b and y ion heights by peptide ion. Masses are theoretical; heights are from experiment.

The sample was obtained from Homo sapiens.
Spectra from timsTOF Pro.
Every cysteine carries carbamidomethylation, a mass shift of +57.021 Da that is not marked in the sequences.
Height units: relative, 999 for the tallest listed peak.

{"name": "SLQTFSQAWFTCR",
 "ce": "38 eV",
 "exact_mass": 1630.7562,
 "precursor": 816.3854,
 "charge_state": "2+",
 "MZ": [329.182, 335.150, 430.230, 436.197, 577.298, 583.266, 664.330, 769.345, 792.389, 840.382, 863.426, 968.441, 1049.505, 1055.473, 1202.541, 1303.589],
 "rel_int": [544, 999, 462, 482, 324, 751, 407, 538, 579, 317, 627, 489, 434, 710, 441, 413],
 "assignment": ["b3", "y2", "b4", "y3", "b5", "y4", "b6", "y5", "b7", "y6", "b8", "y7", "b9", "y8", "y9", "y10"]}

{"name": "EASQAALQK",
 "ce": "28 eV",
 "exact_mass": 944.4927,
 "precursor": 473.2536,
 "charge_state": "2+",
 "MZ": [275.171, 388.255, 459.293, 530.330, 658.388, 671.336, 745.420, 799.394, 816.457],
 "rel_int": [205, 163, 537, 999, 257, 81, 412, 17, 188],
 "assignment": ["y2", "y3", "y4", "y5", "y6", "b7", "y7", "b8", "y8"]}

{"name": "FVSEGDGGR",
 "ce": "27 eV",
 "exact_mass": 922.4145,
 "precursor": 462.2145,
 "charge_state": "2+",
 "MZ": [247.144, 289.162, 461.210, 590.253, 635.267, 677.285, 776.353],
 "rel_int": [14, 76, 66, 50, 17, 999, 77],
 "assignment": ["b2", "y3", "y5", "y6", "b6", "y7", "y8"]}

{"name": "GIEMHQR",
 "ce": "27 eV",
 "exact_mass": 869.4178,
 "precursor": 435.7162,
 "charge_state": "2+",
 "MZ": [300.155, 303.178, 440.236, 571.277, 700.320, 813.404],
 "rel_int": [208, 174, 223, 176, 999, 189],
 "assignment": ["b3", "y2", "y3", "y4", "y5", "y6"]}

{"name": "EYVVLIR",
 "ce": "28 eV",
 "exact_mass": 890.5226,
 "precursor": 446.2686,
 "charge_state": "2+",
 "MZ": [288.203, 293.113, 392.182, 401.287, 500.355, 599.424, 762.487],
 "rel_int": [164, 27, 66, 391, 586, 999, 52],
 "assignment": ["y2", "b2", "b3", "y3", "y4", "y5", "y6"]}